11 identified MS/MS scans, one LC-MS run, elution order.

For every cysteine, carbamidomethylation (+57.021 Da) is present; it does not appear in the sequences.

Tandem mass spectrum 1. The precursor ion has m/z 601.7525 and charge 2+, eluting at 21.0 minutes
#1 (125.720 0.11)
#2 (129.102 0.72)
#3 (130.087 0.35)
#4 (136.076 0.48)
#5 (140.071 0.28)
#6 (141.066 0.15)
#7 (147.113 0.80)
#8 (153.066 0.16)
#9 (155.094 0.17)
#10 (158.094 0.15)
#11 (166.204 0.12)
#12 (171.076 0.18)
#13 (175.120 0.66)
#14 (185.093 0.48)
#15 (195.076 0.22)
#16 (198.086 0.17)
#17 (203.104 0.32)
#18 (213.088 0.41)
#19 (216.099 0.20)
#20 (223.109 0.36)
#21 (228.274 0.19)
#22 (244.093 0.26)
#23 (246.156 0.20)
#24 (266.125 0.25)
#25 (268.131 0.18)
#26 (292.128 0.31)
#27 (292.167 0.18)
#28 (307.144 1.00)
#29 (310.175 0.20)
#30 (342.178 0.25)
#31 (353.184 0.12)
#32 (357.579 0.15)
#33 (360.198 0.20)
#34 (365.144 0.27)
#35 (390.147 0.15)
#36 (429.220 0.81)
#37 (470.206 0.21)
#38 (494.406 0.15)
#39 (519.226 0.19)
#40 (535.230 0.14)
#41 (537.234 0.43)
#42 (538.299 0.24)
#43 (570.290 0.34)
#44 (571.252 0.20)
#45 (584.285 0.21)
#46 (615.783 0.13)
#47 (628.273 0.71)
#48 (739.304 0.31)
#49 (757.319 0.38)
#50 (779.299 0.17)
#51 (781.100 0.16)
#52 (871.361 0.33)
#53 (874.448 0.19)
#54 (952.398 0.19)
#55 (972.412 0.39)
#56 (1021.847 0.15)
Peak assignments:
* 129.102 = y1-H2O
* 130.087 = y1-NH3
* 136.076 = imm(Y)
* 147.113 = y1
* 203.104 = a2
* 213.088 = b2-H2O
* 307.144 = y2
* 470.206 = y3
* 537.234 = y9^2
* 571.252 = y4
* 628.273 = y5
* 739.304 = y6-H2O
* 757.319 = y6
* 871.361 = y7
* 972.412 = y8
Peptide matches:
1. ETTNEGTYCK (near certain)
Modified residues: only the fixed ones
Calculated monoisotopic mass: 1201.4921 Da
Taxon: Bombyx mori
Measured neutral mass: 1201.490 Da

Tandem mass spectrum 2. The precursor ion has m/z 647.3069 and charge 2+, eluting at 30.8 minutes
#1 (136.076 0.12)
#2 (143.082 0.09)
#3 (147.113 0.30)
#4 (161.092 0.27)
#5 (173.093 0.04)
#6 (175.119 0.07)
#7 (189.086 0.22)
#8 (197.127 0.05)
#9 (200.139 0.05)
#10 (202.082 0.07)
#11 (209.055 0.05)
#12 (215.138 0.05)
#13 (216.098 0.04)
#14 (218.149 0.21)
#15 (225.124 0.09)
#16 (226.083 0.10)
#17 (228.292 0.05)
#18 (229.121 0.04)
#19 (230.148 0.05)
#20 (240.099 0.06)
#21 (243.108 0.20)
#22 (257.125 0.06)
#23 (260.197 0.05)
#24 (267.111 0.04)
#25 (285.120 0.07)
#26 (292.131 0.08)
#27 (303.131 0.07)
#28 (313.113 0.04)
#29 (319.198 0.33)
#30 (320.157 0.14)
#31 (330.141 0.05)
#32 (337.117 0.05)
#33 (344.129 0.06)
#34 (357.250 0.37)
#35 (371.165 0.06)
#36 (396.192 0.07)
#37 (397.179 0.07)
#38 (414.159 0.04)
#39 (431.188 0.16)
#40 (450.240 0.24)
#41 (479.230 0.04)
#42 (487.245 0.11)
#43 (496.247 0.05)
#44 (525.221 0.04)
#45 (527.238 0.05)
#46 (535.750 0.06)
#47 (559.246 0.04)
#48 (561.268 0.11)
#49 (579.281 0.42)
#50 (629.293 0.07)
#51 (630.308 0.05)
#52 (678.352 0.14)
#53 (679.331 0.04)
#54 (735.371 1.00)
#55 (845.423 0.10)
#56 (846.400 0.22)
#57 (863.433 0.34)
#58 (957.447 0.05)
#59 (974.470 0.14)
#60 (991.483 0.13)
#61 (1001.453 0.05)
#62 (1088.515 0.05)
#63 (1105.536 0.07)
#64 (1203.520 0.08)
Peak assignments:
* 147.113 = y1
* 161.092 = a2
* 173.093 = internal TA
* 189.086 = b2
* 200.139 = y2-H2O
* 202.082 = internal SN
* 218.149 = y2
* 229.121 = internal VE
* 243.108 = internal NQ
* 257.125 = internal QQ
* 285.120 = b3-H2O
* 303.131 = b3
* 319.198 = y3
* 330.141 = internal SNQ
* 371.165 = internal NQQ
* 414.159 = b4-NH3
* 431.188 = b4
* 450.240 = y4
* 487.245 = y9-H2O^2
* 496.247 = y9^2
* 559.246 = b5
* 561.268 = y5-H2O
* 579.281 = y5
* 678.352 = y6
* 735.371 = y7
* 845.423 = y8-H2O
* 846.400 = y8-NH3
* 863.433 = y8
* 974.470 = y9-NH3
* 991.483 = y9
* 1088.515 = y10-NH3
* 1105.536 = y10
Peptide matches:
1. TSNQQGVEMTAK (near certain)
Modified residues: none
Calculated monoisotopic mass: 1292.6031 Da
Measured neutral mass: 1292.599 Da

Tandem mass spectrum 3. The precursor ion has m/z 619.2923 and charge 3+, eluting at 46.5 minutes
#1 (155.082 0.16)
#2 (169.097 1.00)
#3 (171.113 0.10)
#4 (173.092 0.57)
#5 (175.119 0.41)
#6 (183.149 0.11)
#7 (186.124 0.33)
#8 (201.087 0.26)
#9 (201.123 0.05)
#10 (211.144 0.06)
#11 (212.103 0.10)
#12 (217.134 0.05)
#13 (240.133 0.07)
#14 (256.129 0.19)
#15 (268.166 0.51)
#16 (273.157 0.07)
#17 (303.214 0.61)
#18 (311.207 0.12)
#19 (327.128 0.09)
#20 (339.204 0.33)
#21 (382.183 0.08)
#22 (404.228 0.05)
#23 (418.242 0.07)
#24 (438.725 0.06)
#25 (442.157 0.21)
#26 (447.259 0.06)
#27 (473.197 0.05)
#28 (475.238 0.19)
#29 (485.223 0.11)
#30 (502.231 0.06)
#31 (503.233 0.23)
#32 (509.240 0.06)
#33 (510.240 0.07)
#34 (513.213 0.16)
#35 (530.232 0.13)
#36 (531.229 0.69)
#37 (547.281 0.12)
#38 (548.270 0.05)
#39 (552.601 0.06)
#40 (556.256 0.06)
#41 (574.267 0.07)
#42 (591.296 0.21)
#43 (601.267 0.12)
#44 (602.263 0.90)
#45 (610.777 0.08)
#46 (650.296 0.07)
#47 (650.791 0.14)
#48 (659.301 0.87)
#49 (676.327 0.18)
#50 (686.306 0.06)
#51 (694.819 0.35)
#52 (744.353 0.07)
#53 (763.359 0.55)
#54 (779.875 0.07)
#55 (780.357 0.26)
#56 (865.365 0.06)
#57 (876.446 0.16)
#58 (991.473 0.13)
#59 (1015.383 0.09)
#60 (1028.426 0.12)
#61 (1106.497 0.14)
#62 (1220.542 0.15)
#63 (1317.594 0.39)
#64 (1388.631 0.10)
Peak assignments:
* 169.097 = internal PA
* 171.113 = internal AV
* 173.092 = a2
* 175.119 = y1
* 201.087 = b2
* 201.123 = internal LS
* 212.103 = internal PN
* 268.166 = internal PAV
* 303.214 = y2
* 327.128 = internal PND
* 339.204 = internal PAVA
* 382.183 = y6^2
* 418.242 = y3
* 438.725 = y7^2
* 442.157 = internal PNDD
* 547.281 = y4
* 552.601 = y15^3
* 602.263 = y10-NH3^2
* 610.777 = y10^2
* 650.296 = y11-H2O^2
* 650.791 = y11-NH3^2
* 659.301 = y11^2
* 676.327 = y5
* 686.306 = y12-NH3^2
* 694.819 = y12^2
* 744.353 = y13^2
* 763.359 = y6
* 779.875 = y14^2
* 876.446 = y7
* 991.473 = y8
* 1106.497 = y9
* 1220.542 = y10
* 1317.594 = y11
* 1388.631 = y12
Peptide matches:
1. AEPAVAPNDDLSEEDKR (near certain)
Modified residues: none
Calculated monoisotopic mass: 1854.8595 Da
Taxon: Bombyx mori
Measured neutral mass: 1854.855 Da

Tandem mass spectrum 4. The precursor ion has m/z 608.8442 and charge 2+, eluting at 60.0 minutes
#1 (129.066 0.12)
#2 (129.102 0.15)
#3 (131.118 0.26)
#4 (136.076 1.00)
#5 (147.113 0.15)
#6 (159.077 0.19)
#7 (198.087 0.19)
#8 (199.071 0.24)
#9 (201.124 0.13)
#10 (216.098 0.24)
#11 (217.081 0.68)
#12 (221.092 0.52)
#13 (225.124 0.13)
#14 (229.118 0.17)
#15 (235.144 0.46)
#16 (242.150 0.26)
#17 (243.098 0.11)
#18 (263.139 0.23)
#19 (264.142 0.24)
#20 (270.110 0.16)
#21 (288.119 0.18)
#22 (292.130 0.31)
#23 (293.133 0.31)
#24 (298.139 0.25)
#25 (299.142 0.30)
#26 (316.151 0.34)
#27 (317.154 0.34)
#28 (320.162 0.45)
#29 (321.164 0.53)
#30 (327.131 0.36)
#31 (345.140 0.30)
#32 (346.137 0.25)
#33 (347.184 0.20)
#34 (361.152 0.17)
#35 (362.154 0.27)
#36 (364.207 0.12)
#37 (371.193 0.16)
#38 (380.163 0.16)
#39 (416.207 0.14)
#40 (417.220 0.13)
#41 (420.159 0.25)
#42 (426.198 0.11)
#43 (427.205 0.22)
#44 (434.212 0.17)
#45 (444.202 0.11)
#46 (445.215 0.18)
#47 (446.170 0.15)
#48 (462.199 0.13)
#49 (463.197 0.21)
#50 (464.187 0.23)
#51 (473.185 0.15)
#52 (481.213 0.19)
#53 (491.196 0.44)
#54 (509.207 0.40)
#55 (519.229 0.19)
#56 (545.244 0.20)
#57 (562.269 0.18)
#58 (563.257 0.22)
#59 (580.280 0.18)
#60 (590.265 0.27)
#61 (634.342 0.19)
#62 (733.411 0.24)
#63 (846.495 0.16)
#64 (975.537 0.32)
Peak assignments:
* 129.102 = y1-H2O
* 147.113 = y1
* 225.124 = b2-NH3
* 242.150 = b2
* 371.193 = b3
* 634.342 = y6
* 733.411 = y7
* 846.495 = y8
* 975.537 = y9
Peptide matches:
1. LQEIVTTEGVK (very likely)
Modified residues: none
Calculated monoisotopic mass: 1215.6711 Da
Taxon: Bombyx mori
Measured neutral mass: 1215.674 Da

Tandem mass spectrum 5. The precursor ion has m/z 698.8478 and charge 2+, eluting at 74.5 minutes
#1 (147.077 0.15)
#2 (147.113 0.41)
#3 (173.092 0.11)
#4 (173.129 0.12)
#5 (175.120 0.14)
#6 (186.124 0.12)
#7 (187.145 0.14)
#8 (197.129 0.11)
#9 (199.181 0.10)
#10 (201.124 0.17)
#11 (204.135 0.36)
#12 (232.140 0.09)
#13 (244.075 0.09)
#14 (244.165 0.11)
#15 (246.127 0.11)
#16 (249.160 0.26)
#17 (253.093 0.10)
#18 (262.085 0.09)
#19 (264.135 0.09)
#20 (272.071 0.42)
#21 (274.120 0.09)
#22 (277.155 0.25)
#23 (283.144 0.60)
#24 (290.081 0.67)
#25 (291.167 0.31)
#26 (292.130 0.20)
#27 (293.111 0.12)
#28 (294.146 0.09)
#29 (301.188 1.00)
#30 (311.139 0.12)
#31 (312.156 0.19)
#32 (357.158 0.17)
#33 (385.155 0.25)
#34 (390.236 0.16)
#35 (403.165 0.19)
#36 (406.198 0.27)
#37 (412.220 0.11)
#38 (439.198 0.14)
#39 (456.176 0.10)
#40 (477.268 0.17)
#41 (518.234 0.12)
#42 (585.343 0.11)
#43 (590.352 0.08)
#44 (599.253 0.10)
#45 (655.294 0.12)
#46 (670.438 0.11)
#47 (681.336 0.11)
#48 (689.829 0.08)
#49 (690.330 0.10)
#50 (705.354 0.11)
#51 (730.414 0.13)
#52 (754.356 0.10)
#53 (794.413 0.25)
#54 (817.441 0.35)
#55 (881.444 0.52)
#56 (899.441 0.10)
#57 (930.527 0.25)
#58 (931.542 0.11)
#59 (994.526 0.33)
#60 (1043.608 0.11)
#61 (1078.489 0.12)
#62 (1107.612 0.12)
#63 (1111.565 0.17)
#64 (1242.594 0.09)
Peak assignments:
* 147.113 = y1
* 186.124 = y2-H2O
* 204.135 = y2
* 262.085 = a2
* 272.071 = b2-H2O
* 290.081 = b2
* 291.167 = y3
* 385.155 = b3-H2O
* 390.236 = y4
* 403.165 = b3
* 477.268 = y5
* 590.352 = y6
* 690.330 = precursor-NH3^2
* 730.414 = y8-CH4SO
* 794.413 = y8
* 817.441 = y9-CH4SO
* 881.444 = y9
* 930.527 = y10-CH4SO
* 994.526 = y10
* 1043.608 = y11-CH4SO
* 1107.612 = y11
Peptide matches:
1. ECILSGM(ox)LSVSGK (near certain)
Modified residues: oxidation on M7
Calculated monoisotopic mass: 1395.6738 Da
Taxon: Bombyx mori
Measured neutral mass: 1395.681 Da
Likely co-fragmented peptide: FYQYIHDQVGHGAFEPGK/3 at m/z 698.34, with y3 301.188, b2 311.139, b3 439.198, y7 705.354, y9 899.441

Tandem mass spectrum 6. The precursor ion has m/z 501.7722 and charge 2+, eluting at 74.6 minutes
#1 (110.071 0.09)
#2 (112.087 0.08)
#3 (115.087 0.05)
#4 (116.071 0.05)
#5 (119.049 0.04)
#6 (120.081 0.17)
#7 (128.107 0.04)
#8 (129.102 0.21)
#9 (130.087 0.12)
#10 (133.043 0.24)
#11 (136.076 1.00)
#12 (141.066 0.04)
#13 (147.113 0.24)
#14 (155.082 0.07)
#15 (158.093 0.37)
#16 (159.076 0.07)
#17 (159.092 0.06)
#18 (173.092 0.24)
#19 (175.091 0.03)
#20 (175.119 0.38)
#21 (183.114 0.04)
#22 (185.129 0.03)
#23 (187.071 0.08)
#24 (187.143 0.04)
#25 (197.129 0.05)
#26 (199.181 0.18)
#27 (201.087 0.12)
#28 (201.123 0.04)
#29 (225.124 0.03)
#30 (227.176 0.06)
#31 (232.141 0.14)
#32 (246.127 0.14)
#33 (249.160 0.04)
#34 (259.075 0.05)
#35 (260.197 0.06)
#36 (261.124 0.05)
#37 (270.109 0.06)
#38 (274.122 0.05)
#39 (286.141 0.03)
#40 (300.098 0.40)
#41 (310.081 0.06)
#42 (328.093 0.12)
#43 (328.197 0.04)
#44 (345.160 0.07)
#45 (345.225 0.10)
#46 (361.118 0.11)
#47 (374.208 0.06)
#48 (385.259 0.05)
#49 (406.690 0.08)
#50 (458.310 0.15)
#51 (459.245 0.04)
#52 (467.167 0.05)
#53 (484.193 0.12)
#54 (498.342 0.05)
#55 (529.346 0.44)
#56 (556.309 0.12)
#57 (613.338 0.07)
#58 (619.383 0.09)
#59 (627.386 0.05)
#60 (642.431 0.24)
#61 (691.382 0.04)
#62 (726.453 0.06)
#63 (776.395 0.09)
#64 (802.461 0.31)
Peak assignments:
* 112.087 = imm(R-NH3)
* 133.043 = imm(C(cam))
* 158.093 = y1-NH3
* 173.092 = a2
* 175.119 = y1
* 201.087 = b2
* 232.141 = y2
* 328.197 = y3-NH3
* 345.160 = internal CLA
* 345.225 = y3
* 361.118 = b3
* 458.310 = y4
* 529.346 = y5
* 642.431 = y6
* 802.461 = y7
Peptide matches:
1. AECLALLGR (near certain)
Modified residues: only the fixed ones
Calculated monoisotopic mass: 1001.5328 Da
Measured neutral mass: 1001.530 Da

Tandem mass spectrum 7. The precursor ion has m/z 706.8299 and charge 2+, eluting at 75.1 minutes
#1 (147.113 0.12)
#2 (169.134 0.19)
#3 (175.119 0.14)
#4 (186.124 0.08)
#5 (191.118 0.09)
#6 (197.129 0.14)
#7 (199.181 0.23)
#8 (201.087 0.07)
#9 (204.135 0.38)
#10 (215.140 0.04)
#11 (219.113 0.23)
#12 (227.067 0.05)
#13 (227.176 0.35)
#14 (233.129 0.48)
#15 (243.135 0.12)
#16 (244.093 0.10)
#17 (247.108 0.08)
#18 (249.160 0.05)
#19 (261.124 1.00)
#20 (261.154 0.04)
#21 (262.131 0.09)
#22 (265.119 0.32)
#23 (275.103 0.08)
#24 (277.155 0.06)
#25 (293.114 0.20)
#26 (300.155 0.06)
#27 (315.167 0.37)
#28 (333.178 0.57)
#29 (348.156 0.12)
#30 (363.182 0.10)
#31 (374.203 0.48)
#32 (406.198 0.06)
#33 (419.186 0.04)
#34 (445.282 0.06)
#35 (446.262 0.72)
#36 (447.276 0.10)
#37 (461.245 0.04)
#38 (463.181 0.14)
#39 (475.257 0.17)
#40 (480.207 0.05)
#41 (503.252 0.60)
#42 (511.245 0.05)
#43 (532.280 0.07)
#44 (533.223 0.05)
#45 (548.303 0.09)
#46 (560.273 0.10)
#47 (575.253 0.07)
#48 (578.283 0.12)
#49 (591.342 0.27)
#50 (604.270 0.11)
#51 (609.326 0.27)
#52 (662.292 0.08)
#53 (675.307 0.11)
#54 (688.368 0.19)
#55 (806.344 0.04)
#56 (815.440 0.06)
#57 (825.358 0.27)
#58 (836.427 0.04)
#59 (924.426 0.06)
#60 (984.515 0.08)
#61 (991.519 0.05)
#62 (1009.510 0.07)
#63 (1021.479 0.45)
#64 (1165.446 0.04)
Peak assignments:
* 175.119 = y1
* 265.119 = a2
* 275.103 = b2-H2O
* 293.114 = b2
* 363.182 = y3
* 511.245 = y9^2
* 662.292 = y6
* 825.358 = y7
* 924.426 = y8
* 1021.479 = y9
Peptide matches:
1. EYVPVYSPDMGR (near certain)
Modified residues: none
Calculated monoisotopic mass: 1411.6442 Da
Taxon: Bombyx mori
Measured neutral mass: 1411.645 Da

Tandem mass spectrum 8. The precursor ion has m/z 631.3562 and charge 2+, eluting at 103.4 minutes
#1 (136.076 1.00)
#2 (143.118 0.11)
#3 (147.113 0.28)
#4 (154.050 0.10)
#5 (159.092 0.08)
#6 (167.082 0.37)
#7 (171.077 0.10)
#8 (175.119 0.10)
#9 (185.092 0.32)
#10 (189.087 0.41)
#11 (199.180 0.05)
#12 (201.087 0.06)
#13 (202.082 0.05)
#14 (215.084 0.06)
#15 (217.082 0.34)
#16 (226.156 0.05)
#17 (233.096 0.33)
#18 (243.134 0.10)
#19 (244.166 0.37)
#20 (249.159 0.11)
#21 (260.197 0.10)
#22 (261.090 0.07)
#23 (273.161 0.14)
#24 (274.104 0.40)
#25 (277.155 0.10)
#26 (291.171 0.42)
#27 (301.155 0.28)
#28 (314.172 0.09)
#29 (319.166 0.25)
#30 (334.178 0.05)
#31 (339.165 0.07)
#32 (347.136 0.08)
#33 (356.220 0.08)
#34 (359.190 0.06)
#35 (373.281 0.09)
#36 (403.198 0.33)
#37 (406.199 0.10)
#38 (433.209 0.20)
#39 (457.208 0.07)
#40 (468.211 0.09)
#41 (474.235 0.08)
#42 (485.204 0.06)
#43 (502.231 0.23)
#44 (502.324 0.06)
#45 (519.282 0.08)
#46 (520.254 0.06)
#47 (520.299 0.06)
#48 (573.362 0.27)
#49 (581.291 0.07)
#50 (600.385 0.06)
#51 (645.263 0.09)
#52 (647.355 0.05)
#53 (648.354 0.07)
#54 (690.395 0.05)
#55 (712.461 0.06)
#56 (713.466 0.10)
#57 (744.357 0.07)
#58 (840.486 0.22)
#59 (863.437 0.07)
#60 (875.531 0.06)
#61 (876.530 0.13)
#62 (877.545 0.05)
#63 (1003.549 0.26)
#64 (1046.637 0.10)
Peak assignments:
* 136.076 = imm(Y)
* 147.113 = y1
* 189.087 = a2
* 217.082 = b2
* 226.156 = y2-H2O
* 244.166 = y2
* 274.104 = b3
* 334.178 = internal GLY
* 356.220 = internal IEL
* 406.199 = internal YIE
* 519.282 = internal LYIE
* 712.461 = y6
* 875.531 = y7
Peptide matches:
1. SEGLYIELLPK (near certain)
Modified residues: none
Calculated monoisotopic mass: 1260.6966 Da
Measured neutral mass: 1260.698 Da

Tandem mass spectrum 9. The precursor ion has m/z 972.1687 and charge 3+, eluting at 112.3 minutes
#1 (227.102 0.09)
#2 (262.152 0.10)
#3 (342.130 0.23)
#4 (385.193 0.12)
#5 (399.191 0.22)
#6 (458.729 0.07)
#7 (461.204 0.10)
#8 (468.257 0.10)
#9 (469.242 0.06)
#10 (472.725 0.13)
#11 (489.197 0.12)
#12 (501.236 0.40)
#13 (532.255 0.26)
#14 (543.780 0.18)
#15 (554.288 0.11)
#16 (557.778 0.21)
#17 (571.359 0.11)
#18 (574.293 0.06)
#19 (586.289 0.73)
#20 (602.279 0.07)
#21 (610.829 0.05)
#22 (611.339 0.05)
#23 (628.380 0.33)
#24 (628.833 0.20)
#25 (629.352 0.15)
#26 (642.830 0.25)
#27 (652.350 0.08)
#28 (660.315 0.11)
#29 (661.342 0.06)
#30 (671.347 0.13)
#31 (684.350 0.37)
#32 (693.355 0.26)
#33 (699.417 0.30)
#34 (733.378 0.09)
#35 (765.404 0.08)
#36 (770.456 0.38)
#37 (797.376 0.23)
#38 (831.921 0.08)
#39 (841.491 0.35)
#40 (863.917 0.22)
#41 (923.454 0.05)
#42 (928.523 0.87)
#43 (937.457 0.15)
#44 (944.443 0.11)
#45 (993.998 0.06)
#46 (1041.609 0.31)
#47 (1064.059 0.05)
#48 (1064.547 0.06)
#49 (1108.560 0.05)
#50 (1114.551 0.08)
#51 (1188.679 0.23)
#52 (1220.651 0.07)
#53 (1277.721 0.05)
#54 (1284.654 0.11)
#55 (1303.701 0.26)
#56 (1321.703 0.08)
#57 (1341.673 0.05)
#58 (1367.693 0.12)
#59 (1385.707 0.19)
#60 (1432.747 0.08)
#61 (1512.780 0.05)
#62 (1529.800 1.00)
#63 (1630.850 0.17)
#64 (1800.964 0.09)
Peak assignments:
* 227.102 = internal PE
* 262.152 = y2
* 342.130 = internal PED
* 399.191 = b6^2
* 468.257 = b4-CH4SO
* 472.725 = b7^2
* 489.197 = internal PEDF
* 501.236 = b8^2
* 532.255 = b4
* 557.778 = b9^2
* 571.359 = y5
* 586.289 = b10^2
* 602.279 = internal PEDFL
* 628.380 = y6
* 642.830 = b11^2
* 652.350 = y13^2
* 660.315 = b5
* 684.350 = b12-H2O^2
* 693.355 = b12^2
* 699.417 = y7
* 733.378 = b6-CH4SO
* 765.404 = y15^2
* 770.456 = y8
* 797.376 = b6
* 841.491 = y9
* 863.917 = b15^2
* 928.523 = y10
* 937.457 = b16^2
* 944.443 = b7
* 993.998 = b17^2
* 1041.609 = y11
* 1114.551 = b9
* 1188.679 = y12
* 1220.651 = b11-CH4SO
* 1284.654 = b11
* 1303.701 = y13
* 1321.703 = b12-CH4SO
* 1367.693 = b12-H2O
* 1385.707 = b12
* 1432.747 = y14
* 1512.780 = y15-NH3
* 1529.800 = y15
* 1630.850 = y16
* 1800.964 = y18
Peptide matches:
1. RLM(ox)DQHFGLGLTPEDFLSAAAGPLVSR (near certain)
Modified residues: oxidation on M3
Calculated monoisotopic mass: 2913.4807 Da
Taxon: Bombyx mori
Measured neutral mass: 2913.484 Da

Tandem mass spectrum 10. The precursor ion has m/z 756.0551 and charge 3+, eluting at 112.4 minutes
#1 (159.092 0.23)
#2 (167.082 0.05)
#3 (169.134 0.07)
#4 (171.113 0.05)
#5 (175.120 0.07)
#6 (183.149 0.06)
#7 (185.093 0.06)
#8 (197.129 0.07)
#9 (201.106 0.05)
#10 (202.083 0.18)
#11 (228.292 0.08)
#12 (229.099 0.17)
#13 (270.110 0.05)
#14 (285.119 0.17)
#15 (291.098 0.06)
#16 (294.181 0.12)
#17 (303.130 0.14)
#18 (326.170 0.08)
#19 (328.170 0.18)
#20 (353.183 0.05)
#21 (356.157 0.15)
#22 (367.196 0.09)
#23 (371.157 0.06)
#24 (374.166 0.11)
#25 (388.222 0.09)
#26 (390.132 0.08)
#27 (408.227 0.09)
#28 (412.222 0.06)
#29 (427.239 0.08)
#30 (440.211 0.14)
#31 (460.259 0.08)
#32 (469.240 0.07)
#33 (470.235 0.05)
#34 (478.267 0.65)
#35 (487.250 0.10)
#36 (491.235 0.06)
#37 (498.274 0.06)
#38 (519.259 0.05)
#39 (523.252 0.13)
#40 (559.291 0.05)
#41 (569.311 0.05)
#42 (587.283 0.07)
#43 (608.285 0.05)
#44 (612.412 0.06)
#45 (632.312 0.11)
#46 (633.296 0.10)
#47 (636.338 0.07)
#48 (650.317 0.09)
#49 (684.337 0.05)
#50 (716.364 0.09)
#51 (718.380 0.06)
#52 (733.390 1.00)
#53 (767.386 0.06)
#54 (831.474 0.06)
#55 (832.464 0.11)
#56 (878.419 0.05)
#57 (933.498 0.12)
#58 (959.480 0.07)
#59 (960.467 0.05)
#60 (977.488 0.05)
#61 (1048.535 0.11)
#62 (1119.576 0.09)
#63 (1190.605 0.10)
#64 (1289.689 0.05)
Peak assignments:
* 169.134 = internal VP-CO
* 171.113 = internal VA
* 197.129 = internal VP
* 201.106 = internal PM-CO
* 202.083 = b2
* 229.099 = internal PM
* 285.119 = b3-H2O
* 294.181 = y2
* 303.130 = b3
* 326.170 = internal PLD
* 328.170 = internal PMV
* 356.157 = b4-H2O
* 367.196 = y6^2
* 374.166 = b4
* 408.227 = y3
* 427.239 = internal PMVV
* 469.240 = b5-H2O
* 487.250 = b5
* 491.235 = internal YPMV
* 498.274 = internal PMVVA
* 523.252 = y4
* 569.311 = internal PMVVAA
* 587.283 = y11-NH3^2
* 632.312 = b6-H2O
* 633.296 = b6-NH3
* 636.338 = y5
* 650.317 = b6
* 716.364 = y6-NH3
* 733.390 = y6
* 832.464 = y7
* 878.419 = b8
* 933.498 = y8
* 959.480 = b9-H2O
* 960.467 = b9-NH3
* 977.488 = b9
* 1048.535 = y9
* 1119.576 = y10
* 1190.605 = y11
* 1289.689 = y12
Peptide matches:
1. SNTALYPMVVAADTVPLDNFK (near certain)
Modified residues: none
Calculated monoisotopic mass: 2265.1351 Da
Taxon: Bombyx mori
Measured neutral mass: 2265.143 Da

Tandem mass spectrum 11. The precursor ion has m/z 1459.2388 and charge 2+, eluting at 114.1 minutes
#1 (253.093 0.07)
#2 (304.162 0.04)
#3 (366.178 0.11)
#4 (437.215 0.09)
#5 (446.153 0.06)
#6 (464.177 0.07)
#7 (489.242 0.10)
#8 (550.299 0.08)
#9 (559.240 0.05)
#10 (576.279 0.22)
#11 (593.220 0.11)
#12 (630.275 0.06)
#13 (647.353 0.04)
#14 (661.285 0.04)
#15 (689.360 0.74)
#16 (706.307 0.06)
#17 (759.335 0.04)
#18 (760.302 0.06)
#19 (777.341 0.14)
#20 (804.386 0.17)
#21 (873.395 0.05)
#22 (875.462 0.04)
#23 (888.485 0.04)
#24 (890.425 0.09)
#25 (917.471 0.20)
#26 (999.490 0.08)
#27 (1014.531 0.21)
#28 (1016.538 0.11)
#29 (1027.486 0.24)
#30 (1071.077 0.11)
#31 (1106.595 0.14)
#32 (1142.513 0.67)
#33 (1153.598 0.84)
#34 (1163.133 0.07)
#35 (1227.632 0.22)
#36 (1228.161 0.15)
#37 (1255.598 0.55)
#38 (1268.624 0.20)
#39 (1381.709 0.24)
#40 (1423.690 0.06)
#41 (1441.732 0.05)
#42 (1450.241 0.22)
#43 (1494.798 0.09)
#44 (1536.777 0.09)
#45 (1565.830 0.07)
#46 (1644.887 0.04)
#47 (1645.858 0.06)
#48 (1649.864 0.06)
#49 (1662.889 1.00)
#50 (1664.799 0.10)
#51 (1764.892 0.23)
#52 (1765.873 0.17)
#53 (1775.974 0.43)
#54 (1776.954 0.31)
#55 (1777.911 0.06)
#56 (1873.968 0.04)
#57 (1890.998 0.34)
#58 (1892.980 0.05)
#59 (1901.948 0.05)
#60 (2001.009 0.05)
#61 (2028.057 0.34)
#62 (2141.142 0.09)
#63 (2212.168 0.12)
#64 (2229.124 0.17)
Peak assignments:
* 253.093 = internal HD
* 304.162 = y2
* 366.178 = internal LHD
* 437.215 = internal ALHD
* 446.153 = internal SNDE
* 464.177 = b4
* 489.242 = y4
* 576.279 = y5
* 593.220 = b5
* 647.353 = internal PAIIDH
* 689.360 = y6
* 706.307 = b6
* 759.335 = b7-H2O
* 777.341 = b7
* 804.386 = y7
* 873.395 = b8-NH3
* 888.485 = y16^2
* 890.425 = b8
* 917.471 = y8
* 999.490 = a9
* 1014.531 = y18^2
* 1016.538 = y9
* 1027.486 = b9
* 1071.077 = y19^2
* 1106.595 = y20^2
* 1142.513 = b10
* 1153.598 = y10
* 1163.133 = y21^2
* 1255.598 = b11
* 1268.624 = y11
* 1381.709 = y12
* 1423.690 = b13
* 1450.241 = precursor-H2O^2
* 1494.798 = y13
* 1536.777 = b14
* 1565.830 = y14
* 1644.887 = y15-H2O
* 1645.858 = y15-NH3
* 1649.864 = b15
* 1662.889 = y15
* 1764.892 = b16
* 1775.974 = y16
* 1873.968 = y17-NH3
* 1890.998 = y17
* 1901.948 = b17
* 2001.009 = b18
* 2028.057 = y18
* 2141.142 = y19
* 2212.168 = y20
* 2229.124 = b20
Peptide matches:
1. FSNDEIALHDLPAIIDHVLDISGQER (near certain)
Modified residues: none
Calculated monoisotopic mass: 2916.4618 Da
Taxon: Bombyx mori
Measured neutral mass: 2916.463 Da

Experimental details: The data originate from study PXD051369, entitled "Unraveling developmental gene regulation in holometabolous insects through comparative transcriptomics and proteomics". Sample species: Bombyx mori. Recorded for this sample: material: whole animal; time: egg, freshly laid (white); stage: egg. Peptides were generated by digestion with trypsin. Instrument used: Orbitrap Exploris 480. Fragmentation used: HCD.